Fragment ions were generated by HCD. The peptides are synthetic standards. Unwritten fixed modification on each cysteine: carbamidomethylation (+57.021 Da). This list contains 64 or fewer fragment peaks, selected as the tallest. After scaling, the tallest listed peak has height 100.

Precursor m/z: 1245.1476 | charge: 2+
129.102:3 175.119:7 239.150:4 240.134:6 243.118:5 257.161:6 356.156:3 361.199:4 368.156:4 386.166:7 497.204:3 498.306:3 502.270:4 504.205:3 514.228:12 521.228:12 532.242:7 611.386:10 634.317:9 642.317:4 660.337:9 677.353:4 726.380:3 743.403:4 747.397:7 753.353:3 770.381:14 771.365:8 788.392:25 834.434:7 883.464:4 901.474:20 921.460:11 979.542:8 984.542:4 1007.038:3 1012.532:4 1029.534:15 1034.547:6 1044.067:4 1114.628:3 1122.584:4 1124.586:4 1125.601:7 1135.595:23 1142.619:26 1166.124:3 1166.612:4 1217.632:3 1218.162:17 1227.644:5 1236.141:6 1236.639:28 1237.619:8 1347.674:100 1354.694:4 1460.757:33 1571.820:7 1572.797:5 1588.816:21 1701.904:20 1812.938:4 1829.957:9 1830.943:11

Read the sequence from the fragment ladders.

For the precursor at m/z 1245.1476 in charge state 2+, the neutral mass is 2488.281 Da.

y-ion ladder, read starting at the C-terminus, from H2O plus a proton (19.018):
y1 175.119: +156.101 = R
y2 361.199: +186.080 = W
y3 521.228: +160.029 = C(+57.02)
y4 634.317: +113.089 = L/I
y5 747.397: +113.080 = L/I
y6 834.434: +87.037 = S
y7 921.460: +87.026 = S
y8 1034.547: +113.087 = L/I
y9 1135.595: +101.048 = T
y11 1347.674: +212.079 = a gap that may be D + P (this step gives no order)
y12 1460.757: +113.083 = L/I
y13 1588.816: +128.059 = Q
y14 1701.904: +113.088 = L/I
y15 1829.957: +128.053 = Q
Taking the last y ion from MH+ leaves 659.33 = a gap of unknown composition

b ladder (N-terminus first), start = proton (1.007):
b? 532.242: +531.235 = a gap of unknown composition
b? 660.337: +128.095 = K
b? 788.392: +128.055 = Q
b? 901.474: +113.082 = L/I
b? 1029.534: +128.060 = Q
b? 1142.619: +113.085 = L/I
b? 1354.694: +212.075 = a gap that may be D + P (this step gives no order)

These steps get as far as [531.235 Da]KQLQL[212.075 Da]TLSSLLCWR, leaving the gaps open. Leu and Ile weigh the same, so both are written L.

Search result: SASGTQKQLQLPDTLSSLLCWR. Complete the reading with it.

- SASGTQ: calculated 531.229, observed 531.235
- PD: calculated 212.080, observed 212.075
Whole peptide: calculated 2488.274 Da, measured 2488.281.

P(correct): 0.99
Matched peaks: {"y11": 1347.674, "y12": 1460.757, "precursor-NH3 2+": 1236.639, "b11": 1142.619, "b8": 788.392, "y9": 1135.595, "y13": 1588.816, "y14": 1701.904, "b9": 901.474, "b10": 1029.534, "b8-H2O": 770.381, "b6-H2O": 514.228, "y3": 521.228, "y7": 921.460, "y4": 634.317, "y15": 1829.957, "b7": 660.337, "y16 2+": 979.542, "b8-NH3": 771.365, "y1": 175.119, "b6": 532.242, "b5-H2O": 386.166, "y5": 747.397, "b11-NH3": 1125.601, "y6": 834.434, "y8": 1034.547, "int QK": 257.161, "precursor-H2O 2+": 1236.141, "b9-H2O": 883.464, "y15-NH3": 1812.938, "y2": 361.199, "y19 2+": 1122.584, "b13": 1354.694, "b7-H2O": 642.317, "y20 2+": 1166.124, "y3-NH3": 504.205, "int QKQL": 498.306, "a11": 1114.628}